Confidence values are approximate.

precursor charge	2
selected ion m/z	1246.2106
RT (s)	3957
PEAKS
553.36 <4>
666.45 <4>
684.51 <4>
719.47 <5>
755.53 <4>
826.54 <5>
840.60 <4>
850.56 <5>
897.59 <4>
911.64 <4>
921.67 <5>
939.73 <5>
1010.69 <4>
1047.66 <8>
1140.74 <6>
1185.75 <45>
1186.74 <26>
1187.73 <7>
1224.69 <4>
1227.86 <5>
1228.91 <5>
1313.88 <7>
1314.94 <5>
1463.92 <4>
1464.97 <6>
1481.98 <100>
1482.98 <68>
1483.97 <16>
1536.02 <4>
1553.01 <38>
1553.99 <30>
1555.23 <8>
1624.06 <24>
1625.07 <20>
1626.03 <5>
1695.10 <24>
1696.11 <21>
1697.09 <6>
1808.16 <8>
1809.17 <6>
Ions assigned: [(1185.75, "y11"), (1313.88, "y12"), (1481.98, "y14"), (1553.01, "y15"), (1624.06, "y16"), (1695.10, "y17"), (1808.16, "y18"), (684.51, "b7"), (939.73, "b10"), (1010.69, "b11"), (1463.92, "y14-H2O"), (1464.97, "y14-NH3"), (1536.02, "y15-NH3"), (553.36, "b6-H2O"), (666.45, "b7-H2O"), (850.56, "b9-H2O"), (921.67, "b10-H2O"), (840.60, "a9"), (911.64, "a10"), (1186.74, "y11 isotope"), (1314.94, "y12 isotope"), (1482.98, "y14 isotope"), (1553.99, "y15 isotope"), (1625.07, "y16 isotope"), (1696.11, "y17 isotope"), (1809.17, "y18 isotope")]
Ranked matches: {"VLGETALLAAAPAKPAGTLGTLWNR": "90%"}
PTMs: none | Elemental formula: C113H187N31O32 | Explained intensity: 84% | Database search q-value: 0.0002 | Protein match: serine-type D-Ala-D-Ala carboxypeptidase (BAE27_11605, A0A1E7YKR7) | Location: 364-388 | Species: Acidithiobacillus caldus

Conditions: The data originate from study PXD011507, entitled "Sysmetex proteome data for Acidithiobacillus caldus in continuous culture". The sample was sourced from Acidithiobacillus caldus. Acetone-precipitated proteins dissolved in urea/thiourea, reduced with DTT, alkylated with iodoacetamide, digested with LysC then trypsin, desalted on STAGE tips; nano-LC with a 180 min gradient, Orbitrap MS/MS, positive mode, data-dependent acquisition. Sample details: strain: DSM 8584; genome: GCF_000175575.2; setting: axenic continuous culture, 38 °C; medium: Mackintosh basal salt medium with 5 mM potassium tetrathionate, pH 2.0. The enzyme used for digestion was trypsin. The measurements used LTQ Orbitrap Elite as the mass spectrometer and CID for fragmentation. Fragment tolerance: 0.5 m/z.